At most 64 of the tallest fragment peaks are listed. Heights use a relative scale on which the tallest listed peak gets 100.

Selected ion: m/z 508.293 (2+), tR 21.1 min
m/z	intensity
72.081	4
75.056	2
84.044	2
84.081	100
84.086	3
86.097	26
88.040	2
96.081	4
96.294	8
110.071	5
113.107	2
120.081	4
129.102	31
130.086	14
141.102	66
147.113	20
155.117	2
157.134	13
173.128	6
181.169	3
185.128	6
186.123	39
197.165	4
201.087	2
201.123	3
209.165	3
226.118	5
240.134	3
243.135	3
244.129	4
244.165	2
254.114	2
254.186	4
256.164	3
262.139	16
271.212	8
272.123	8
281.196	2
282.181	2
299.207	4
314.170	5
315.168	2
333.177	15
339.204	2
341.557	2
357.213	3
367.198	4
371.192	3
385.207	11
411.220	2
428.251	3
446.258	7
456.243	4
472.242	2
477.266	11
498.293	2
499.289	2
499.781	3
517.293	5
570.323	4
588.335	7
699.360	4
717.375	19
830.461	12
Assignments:
immonium E-H2O: 84.044
immonium K-NH3: 84.081
immonium L/I: 86.097
immonium D: 88.040
y1-H2O+: 129.102
y1-NH3+: 130.086
y1+: 147.113
b1+: 186.123
y2-H2O+: 244.129
int EAA-H2O: 254.114
int AAL: 256.164
y2+: 262.139
a2+: 271.212
int EAA: 272.123
b2-H2O+: 281.196
b2-NH3+: 282.181
b2+: 299.207
int IEA: 314.170
y3-H2O+: 315.168
y3+: 333.177
int ALAD: 371.192
int IEAA: 385.207
b3-NH3+: 411.220
b3+: 428.251
y4+: 446.258
b4+: 499.289
precursor-NH3++: 499.781
y5+: 517.293
b5+: 570.323
y6+: 588.335
y7-H2O+: 699.360
y7+: 717.375
y8+: 830.461
Top hit: [Carbamidomethyl]-KIEAALADK
Reliability: 0.80
Other contenders: K[Carbamidomethyl]IEAALADK 0.10
The fragments leave the site open.
Precursor neutral mass: 1014.571 Da

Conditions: Species of origin: Escherichia coli. Enzyme: trypsin. Fragmentation by HCD; spectra measured on Q Exactive.